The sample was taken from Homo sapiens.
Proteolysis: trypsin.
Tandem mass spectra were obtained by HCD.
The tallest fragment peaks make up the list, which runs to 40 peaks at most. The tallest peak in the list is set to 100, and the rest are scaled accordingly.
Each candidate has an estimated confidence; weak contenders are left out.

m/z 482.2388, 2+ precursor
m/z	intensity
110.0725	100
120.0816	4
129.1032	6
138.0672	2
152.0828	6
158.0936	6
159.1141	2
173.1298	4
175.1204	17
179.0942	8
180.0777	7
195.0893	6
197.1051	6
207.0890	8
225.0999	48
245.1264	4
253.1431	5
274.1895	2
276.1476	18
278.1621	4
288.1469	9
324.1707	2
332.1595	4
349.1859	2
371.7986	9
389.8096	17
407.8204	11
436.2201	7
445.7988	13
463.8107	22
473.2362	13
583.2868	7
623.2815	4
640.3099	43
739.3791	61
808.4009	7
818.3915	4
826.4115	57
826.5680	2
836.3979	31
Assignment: HSVGFSSSR
ID confidence: near certain
Modifications: none
Calculated monoisotopic mass: 962.4570 Da
Protein: Serine-rich coiled-coil domain-containing protein 1 (CCSER1, Q9C0I3)
Residues: 115-123
Taxon: Homo sapiens
Measured neutral mass: 962.463 Da
Residues whose order the peaks leave open: none
Peak annotations:
mz,ion
110.0725,Imm-H
120.0816,Imm-F
158.0936,y1-17
175.1204,y1
197.1051,a2
207.0890,b2-18
225.0999,b2
245.1264,y2-17
324.1707,b3
332.1595,y3-17
349.1859,y3
436.2201,y4
473.2362,prec-18^2+
583.2868,y5
623.2815,y6-17
640.3099,y6
739.3791,y7
808.4009,y8-18
826.4115,y8